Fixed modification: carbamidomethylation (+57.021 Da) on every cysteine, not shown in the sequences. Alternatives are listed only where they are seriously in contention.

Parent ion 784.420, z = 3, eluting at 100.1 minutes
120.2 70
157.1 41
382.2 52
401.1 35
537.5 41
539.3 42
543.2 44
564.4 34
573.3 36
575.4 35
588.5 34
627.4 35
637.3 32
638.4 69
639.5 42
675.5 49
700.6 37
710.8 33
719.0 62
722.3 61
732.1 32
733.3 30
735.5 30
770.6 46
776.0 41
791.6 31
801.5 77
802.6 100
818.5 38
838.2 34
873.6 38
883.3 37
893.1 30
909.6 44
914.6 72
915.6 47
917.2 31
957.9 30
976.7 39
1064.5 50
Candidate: (carb)-LLGHWGTTPGLNFIYVHLNR (35%); or another sequence or form (65%)
Peak assignments:
y4 539.3
y5 638.4
y6 801.5
y7 914.6
y12(2+) 722.3
b8 909.6
b14(2+) 776.0
b1 or y1-H2O 157.1
y9(2+) or b11(2+) 588.5
F immonium 120.2
y7 iso1 915.6

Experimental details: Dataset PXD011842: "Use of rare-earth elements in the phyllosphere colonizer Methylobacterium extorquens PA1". This sample is of Methylorubrum extorquens PA1 origin. Sample conditions: strain: PA1; material: bacterial cells. The sample was digested using trypsin. Recorded with HCD fragmentation (instrument: Orbitrap Fusion). The fragment scans are low resolution (about ±0.5 m/z).